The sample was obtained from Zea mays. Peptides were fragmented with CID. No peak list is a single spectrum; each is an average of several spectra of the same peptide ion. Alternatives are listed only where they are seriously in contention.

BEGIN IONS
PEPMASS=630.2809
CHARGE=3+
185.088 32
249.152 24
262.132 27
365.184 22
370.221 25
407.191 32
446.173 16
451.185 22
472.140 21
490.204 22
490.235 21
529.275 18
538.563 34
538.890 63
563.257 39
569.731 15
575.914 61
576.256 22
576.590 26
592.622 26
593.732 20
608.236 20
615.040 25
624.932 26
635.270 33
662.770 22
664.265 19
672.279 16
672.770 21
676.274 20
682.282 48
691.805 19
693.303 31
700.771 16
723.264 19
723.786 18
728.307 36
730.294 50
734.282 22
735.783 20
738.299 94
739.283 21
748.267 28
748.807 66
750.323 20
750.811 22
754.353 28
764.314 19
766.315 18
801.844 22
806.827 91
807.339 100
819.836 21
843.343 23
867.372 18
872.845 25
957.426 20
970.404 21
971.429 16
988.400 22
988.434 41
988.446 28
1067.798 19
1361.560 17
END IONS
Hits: {"YLHNPEFSHENQMDK": "99%"}
Elemental formula: C82H117N23O27S | Monoisotopic mass: 1887.8210 Da | Backbone bonds with an ion: 11 of 14 | Order not fixed by the main ion series: P5-E6, N11-Q12, D14-K15
Fragment annotation: 249.152 a2 | 262.132 y2 | 365.184 internal LHN | 451.185 y7(2+) | 563.257 b9(2+) | 575.914 y14(3+) | 576.256 y14(3+) M+1 | 576.590 y14(3+) M+2 | 635.270 y5 | 672.279 y11-H2O(2+) | 672.770 y11-NH3(2+) | 676.274 b11-NH3(2+) | 738.299 y12(2+) | 748.807 b12(2+) | 754.353 b6 | 764.314 y6 | 806.827 y13(2+) | 807.339 y13(2+) M+1 | 970.404 b8-H2O | 971.429 b8-NH3 | 988.400 y8 | 988.446 b8 | 1361.560 y11